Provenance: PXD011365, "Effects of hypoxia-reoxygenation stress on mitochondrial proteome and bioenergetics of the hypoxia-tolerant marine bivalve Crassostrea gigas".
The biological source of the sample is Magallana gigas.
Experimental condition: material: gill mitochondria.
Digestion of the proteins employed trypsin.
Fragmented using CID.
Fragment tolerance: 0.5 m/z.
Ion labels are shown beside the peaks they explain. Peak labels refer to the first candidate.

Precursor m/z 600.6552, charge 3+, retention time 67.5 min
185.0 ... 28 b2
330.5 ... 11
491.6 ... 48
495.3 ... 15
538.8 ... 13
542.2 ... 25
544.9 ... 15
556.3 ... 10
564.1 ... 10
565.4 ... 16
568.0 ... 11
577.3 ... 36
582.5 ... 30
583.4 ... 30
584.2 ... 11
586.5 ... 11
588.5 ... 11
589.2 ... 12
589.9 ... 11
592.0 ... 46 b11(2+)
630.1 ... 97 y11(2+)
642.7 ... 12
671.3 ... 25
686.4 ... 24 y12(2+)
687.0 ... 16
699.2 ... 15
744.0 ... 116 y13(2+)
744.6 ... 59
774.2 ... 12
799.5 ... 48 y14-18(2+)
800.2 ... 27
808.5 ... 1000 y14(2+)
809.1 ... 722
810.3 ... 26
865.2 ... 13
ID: AIEDLGLLEEVPMDKK 90%
Precursor mass error: +2.8 ppm
Share of listed intensity explained: 52%
From protein: Alpha-aminoadipic semialdehyde synthase, mitochondrial (CGI_10022642, K1Q1Q9)
Protein positions: 777-792
Order taken from the database: A1-I2, G6-V11, P12-K16